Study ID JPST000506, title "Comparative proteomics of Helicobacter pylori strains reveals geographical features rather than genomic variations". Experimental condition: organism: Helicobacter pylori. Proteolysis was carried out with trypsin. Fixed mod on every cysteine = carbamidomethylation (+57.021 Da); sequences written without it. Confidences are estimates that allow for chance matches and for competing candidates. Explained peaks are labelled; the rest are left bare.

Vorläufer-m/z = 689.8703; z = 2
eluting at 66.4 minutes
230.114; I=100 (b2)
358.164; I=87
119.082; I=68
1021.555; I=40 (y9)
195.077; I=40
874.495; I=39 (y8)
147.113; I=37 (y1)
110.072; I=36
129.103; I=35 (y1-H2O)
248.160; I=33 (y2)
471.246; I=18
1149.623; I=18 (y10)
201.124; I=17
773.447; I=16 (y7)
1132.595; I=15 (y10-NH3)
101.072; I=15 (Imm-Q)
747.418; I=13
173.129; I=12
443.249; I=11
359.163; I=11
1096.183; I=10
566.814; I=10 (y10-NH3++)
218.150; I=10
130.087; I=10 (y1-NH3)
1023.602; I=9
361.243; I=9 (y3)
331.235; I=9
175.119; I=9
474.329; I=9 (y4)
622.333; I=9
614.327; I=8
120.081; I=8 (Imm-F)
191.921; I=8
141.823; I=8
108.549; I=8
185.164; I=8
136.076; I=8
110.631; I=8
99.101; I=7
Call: TQQFTGNQLITK
Conf.: 99%
Alternatives: none in contention
PTMs: none
Calculated monoisotopic mass: 1377.7252 Da
Precursor mass error: +0.6 ppm
Bonds covered: 8 of 11
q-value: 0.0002